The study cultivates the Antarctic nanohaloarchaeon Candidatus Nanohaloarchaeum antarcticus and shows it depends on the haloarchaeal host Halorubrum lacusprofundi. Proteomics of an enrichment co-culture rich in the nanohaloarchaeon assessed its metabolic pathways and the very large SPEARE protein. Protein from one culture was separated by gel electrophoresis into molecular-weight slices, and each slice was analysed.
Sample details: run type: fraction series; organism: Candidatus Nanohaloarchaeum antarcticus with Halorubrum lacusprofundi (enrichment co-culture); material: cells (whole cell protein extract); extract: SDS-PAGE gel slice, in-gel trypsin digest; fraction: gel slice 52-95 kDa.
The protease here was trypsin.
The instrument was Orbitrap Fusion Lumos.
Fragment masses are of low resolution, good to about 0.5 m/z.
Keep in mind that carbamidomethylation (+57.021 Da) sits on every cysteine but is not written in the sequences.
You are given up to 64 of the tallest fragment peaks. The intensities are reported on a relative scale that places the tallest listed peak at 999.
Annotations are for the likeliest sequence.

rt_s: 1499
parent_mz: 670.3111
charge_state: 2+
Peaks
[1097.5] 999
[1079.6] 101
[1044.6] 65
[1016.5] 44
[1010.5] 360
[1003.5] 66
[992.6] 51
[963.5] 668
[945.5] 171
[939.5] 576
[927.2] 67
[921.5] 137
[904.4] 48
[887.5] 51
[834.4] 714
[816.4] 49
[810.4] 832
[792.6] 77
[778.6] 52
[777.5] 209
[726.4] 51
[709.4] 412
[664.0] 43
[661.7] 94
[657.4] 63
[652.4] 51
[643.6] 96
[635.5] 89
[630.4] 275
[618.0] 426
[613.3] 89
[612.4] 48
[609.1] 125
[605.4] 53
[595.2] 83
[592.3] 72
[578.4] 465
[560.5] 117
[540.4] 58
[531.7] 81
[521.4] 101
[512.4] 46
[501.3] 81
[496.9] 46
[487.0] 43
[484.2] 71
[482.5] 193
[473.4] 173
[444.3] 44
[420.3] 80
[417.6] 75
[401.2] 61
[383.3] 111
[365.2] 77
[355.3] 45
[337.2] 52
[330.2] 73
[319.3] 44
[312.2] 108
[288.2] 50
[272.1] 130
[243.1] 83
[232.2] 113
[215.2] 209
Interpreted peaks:
ion	m/z
y3 +GSR	319.3
y4 +T	420.3
y5 +T	521.4
y6 +G	578.4
y7 +M	709.4
y7 2+	355.3
y8 +T	810.4
y9 +E	939.5
y10 +A	1010.5
y11 +S	1097.5
b2 +EL	243.1
b3 +S	330.2
b4 +A	401.2
y8-H2O	792.6
y9-H2O	921.5
y10-H2O	992.6
y11-H2O	1079.6
b3-H2O	312.2
b4-H2O	383.3
b5-H2O	512.4
b6-H2O	613.3
b10-H2O	1003.5
a2	215.2
p-H2O 2+	661.7
Sequence: ELSAETMGTTGSR (99%)
Mods: none
Molecular formula: C52H90N16O23S
Theoretical neutral mass: 1338.6085 Da
Error: -0.7 ppm
Explained intensity: 51%
Bond coverage: 9 of 12
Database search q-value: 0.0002
Residues the ladder does not order: E1-L2, G11-R13